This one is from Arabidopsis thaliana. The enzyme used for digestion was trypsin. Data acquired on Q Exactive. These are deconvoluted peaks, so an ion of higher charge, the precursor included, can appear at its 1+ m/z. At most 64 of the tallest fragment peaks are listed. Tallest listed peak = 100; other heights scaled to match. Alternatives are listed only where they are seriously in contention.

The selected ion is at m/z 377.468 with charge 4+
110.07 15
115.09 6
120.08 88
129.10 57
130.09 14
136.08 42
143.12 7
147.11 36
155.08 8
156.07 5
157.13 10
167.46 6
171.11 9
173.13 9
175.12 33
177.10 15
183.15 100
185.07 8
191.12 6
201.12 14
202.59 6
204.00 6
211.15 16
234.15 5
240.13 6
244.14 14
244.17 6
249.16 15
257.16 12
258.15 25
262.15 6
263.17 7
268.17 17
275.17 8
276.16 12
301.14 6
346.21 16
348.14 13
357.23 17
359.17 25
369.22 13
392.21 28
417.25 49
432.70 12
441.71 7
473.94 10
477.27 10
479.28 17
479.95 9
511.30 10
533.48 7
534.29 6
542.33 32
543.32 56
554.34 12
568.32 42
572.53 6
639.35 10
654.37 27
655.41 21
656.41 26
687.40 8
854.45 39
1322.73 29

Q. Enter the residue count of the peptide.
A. Peptide length = 13 residues.

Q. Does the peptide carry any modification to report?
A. No, none to report.

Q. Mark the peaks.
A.
- 157.13: a(2)
- 175.12: y(1)
- 263.17: y(4) 2+
- 369.22: y(3)
- 392.21: y(6) 2+
- 477.27: y(8) 2+
- 479.28: y(12) 3+
- 534.29: y(9) 2+
- 554.34: b(5)
- 654.37: y(5)
- 854.45: y(7)
- 1322.73: y(11)

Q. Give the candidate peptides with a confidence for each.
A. AIRVNVAEERPPR, 99%

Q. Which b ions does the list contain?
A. b5.